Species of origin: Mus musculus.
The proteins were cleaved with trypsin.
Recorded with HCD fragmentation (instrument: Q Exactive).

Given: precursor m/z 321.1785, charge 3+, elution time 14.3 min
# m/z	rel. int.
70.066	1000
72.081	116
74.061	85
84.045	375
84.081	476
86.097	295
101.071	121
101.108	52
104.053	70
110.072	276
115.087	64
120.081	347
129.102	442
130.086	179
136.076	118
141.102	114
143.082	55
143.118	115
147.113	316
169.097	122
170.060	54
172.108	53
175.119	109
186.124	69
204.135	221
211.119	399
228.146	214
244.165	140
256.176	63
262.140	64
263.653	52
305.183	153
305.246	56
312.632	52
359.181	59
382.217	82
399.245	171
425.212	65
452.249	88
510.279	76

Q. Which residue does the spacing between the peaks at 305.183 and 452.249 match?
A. The peaks are 147.066 apart, matching phenylalanine (F) with residue mass 147.068.

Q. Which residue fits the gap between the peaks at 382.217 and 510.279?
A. Taking the difference yields 128.062, in agreement with glutamine (Q), residue mass 128.059.

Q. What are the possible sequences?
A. ARPGQFTGK, 99%

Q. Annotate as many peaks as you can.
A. 70.066 is immonium P | 74.061 is y1^2 | 84.045 is immonium Q-NH3 | 84.081 is immonium K-NH3 | 101.071 is immonium Q | 101.108 is immonium K | 120.081 is immonium F | 129.102 is y1-H2O | 130.086 is y1-NH3 | 147.113 is y1 | 186.124 is y2-H2O | 204.135 is y2 | 211.119 is b2-NH3 | 228.146 is b2 | 305.183 is y3 | 359.181 is y7-NH3^2 | 382.217 is b4 | 452.249 is y4 | 510.279 is b5

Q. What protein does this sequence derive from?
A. Retinal guanylyl cyclase 1 (Gucy2e, P52785), residues 1100 to 1108.